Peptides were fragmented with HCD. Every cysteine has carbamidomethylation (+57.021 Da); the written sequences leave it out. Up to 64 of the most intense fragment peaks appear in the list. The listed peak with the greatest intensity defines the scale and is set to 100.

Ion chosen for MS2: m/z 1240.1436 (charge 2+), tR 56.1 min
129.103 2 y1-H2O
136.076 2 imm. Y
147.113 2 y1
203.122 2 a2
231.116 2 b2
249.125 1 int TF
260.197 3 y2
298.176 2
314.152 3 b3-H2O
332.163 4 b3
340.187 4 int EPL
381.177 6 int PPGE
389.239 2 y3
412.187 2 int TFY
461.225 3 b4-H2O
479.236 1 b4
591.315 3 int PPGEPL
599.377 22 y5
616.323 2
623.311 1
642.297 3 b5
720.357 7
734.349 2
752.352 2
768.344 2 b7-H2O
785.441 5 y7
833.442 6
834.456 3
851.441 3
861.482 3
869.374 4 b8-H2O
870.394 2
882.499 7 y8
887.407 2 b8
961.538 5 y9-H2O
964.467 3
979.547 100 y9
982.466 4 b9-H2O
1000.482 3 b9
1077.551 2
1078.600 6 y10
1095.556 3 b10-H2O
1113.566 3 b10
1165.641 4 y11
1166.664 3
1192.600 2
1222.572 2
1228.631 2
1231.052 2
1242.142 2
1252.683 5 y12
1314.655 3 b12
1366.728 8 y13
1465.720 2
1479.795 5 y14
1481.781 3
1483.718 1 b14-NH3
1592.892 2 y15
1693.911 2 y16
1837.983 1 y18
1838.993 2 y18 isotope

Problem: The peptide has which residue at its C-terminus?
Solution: The residue is lysine (K).

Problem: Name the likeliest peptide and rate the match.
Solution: MVTFYGSTLLNSSVPPGEPLEIK
Reliability: near certain, 99%

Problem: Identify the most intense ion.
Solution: The signal at m/z 979.547 is annotated y9: the last 9 residues (PPGEPLEIK), charge 1+.

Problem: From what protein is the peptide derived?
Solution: Mitochondrial 10-formyltetrahydrofolate dehydrogenase (ALDH1L2, Q3SY69), residues 263 to 285.

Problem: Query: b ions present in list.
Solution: b2, b3, b4, b5, b8, b9, b10 and b12.